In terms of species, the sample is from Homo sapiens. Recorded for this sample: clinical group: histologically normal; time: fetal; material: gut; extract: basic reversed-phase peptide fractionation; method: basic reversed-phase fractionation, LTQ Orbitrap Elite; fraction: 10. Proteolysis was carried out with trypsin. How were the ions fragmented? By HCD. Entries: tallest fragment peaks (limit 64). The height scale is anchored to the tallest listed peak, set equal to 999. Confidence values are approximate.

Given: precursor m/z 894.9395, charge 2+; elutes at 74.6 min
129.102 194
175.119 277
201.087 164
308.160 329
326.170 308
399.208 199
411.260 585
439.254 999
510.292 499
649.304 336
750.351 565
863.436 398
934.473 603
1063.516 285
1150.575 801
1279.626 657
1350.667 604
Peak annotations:
175.119  y1
399.208  y3
649.304  y5
750.351  y6
863.436  y7
934.473  y8
1063.516  y9
326.170  b3
439.254  b4
510.292  b5
308.160  b3-18
411.260  a4
201.087  internal AE
Proposed sequence: (-17.03)-QTLLAESEALTSYSHR (99%)
PTMs: cyclisation to pyroglutamate on the N-terminus | Molecular formula: C77H121N21O28 | Intensity explained: 71% | Taxon: Homo sapiens | Precursor neutral mass: 1787.864 Da | Order not shown by the fragments: Q1-L3, E6-S7, S12-Y13, S14-H15